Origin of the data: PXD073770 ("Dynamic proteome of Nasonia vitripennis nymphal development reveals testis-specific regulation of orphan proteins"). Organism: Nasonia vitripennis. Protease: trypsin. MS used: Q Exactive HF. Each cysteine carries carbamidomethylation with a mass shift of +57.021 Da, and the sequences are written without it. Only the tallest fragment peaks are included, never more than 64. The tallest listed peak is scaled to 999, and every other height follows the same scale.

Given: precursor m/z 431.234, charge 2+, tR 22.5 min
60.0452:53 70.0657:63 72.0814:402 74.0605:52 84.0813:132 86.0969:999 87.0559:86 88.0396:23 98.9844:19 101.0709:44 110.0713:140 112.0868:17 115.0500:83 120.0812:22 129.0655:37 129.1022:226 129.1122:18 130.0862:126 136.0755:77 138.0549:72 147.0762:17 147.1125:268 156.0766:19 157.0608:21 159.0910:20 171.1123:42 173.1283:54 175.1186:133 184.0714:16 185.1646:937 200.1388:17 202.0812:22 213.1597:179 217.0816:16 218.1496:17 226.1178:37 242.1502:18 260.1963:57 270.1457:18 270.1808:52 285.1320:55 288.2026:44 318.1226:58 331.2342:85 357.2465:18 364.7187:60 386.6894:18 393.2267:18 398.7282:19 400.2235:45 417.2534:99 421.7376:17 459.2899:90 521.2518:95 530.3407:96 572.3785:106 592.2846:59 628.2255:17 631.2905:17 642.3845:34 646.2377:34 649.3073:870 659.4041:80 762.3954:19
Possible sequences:
  VIGASVCR, very high, 99%
PTMs: only the fixed ones | Molecular formula: C35H64N12O11S | Calculated mass: 860.4538 Da | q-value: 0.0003 | Source protein: Agenet-like domain-containing protein (100121281, A0A7M7HC41) | Protein's organism: Nasonia vitripennis | Precursor neutral mass: 860.453 Da
Fragment ions: 60.0452 = immonium S, 72.0814 = immonium V, 86.0969 = immonium L/I, 101.0709 = GA-CO internal, 112.0868 = immonium R-NH3, 129.0655 = GA internal, 129.1122 = immonium R, 171.1123 = IG internal, 175.1186 = y1, 185.1646 = a2, 213.1597 = b2, 242.1502 = IGA internal, 270.1808 = b3, 318.1226 = y2-NH3, 521.2518 = y4, 592.2846 = y5, 649.3073 = y6, 762.3954 = y7